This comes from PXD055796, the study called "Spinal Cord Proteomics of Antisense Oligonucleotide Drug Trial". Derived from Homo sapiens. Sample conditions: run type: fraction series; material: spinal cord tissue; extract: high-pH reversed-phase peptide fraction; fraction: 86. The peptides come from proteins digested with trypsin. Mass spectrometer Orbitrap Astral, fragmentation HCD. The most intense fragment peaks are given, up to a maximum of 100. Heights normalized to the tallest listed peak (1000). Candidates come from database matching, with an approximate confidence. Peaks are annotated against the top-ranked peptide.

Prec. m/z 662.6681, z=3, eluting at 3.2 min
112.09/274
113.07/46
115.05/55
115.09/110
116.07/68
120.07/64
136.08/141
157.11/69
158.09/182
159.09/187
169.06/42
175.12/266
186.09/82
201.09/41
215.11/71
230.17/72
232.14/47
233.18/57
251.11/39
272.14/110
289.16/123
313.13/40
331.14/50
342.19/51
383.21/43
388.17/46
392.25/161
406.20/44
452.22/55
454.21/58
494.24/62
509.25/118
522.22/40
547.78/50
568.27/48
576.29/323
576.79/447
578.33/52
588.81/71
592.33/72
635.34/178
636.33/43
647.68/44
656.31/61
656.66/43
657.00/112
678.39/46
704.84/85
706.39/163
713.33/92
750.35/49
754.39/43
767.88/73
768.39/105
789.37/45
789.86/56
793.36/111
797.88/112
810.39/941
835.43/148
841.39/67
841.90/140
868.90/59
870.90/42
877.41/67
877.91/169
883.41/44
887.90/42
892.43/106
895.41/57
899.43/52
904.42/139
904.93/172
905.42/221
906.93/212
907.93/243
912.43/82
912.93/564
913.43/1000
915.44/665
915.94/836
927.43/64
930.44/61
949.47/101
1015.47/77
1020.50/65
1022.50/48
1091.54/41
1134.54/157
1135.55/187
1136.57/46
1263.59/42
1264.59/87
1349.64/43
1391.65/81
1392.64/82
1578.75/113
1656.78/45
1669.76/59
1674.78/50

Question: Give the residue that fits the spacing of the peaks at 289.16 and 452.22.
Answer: Peak-to-peak difference 163.06; matches tyrosine (Y), residue mass 163.06.

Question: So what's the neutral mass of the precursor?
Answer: The expression (m/z − 1.00728) × 3 evaluates to 1984.982 Da.

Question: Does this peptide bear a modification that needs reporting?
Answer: Yes, a TMTpro tag on the N-terminus.

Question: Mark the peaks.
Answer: {"810.39": "y8+", "576.79": "y11++ isotope", "576.29": "y11++", "112.09": "Imm-R-NH3", "175.12": "y1+", "159.09": "Imm-W", "1135.55": "y11-NH3+ isotope", "158.09": "y1-NH3+", "635.34": "b3+", "706.39": "b4+", "392.25": "b1+", "1134.54": "y11-NH3+", "835.43": "b5+", "136.08": "Imm-Y", "289.16": "y3+", "509.25": "y5+", "657.00": "parent-NH3+++", "797.88": "y15++", "793.36": "y8-NH3+", "272.14": "y3-NH3+", "949.47": "y9-NH3+", "713.33": "y7+", "704.84": "y14++", "1392.64": "y14-NH3+ isotope", "1391.65": "y14-NH3+", "767.88": "b12++", "588.81": "b8++", "215.11": "y2-NH3+", "157.11": "y1-H2O+", "1020.50": "b7+", "656.31": "y6+", "452.22": "y4+", "578.33": "b2+", "342.19": "GQR internal", "547.78": "y10++", "232.14": "y2+", "678.39": "a4+", "656.66": "parent-H2O+++", "1263.59": "y12-NH3+"}

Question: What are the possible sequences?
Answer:
#1 [+304.2071]-SWGAEGQRPGFGYGGR - confident

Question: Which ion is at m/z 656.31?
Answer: Ion y6+ is the peak at m/z 656.31: the last 6 residues (FGYGGR), charge 1+.